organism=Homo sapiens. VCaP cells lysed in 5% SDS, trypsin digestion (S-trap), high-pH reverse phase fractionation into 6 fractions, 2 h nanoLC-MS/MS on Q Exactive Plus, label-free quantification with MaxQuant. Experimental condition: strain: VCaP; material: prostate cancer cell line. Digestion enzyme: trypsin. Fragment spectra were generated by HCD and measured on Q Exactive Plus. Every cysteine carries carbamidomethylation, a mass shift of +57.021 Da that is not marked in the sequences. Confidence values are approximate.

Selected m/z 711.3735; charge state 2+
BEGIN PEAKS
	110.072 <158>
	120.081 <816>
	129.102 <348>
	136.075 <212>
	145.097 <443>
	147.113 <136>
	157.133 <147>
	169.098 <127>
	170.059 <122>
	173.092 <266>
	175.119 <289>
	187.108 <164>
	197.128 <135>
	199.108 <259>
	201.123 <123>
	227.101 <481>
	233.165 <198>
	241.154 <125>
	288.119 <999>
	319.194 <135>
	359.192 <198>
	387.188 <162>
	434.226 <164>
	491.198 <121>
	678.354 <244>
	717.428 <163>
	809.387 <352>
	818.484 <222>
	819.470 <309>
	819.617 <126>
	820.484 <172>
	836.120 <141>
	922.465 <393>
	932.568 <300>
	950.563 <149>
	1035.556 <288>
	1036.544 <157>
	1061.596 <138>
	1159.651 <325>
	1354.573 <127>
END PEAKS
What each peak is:
| m/z | ion |
|---|---|
| 147.11 | y1 |
| 319.19 | y3 |
| 434.23 | y4 |
| 678.35 | y6 |
| 809.39 | y7 |
| 922.47 | y8 |
| 1035.56 | y9 |
| 173.09 | b2 |
| 288.12 | b3 |
| 387.19 | b4 |
| 129.10 | y1-H2O |
| 145.10 | a2 |
| 359.19 | a4 |
| 491.20 | internal MMLD |
Hits:
1. TADVIIMMLDATK - 99%
PTMs: none
Calculated mass: 1420.7306 Da
Precursor mass error: +1.3 ppm
Intensity explained: 43%
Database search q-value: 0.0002
Source protein: Developmentally-regulated GTP-binding protein 2 (DRG2, P55039)
Protein positions: 139-151
Measured neutral mass: 1420.732 Da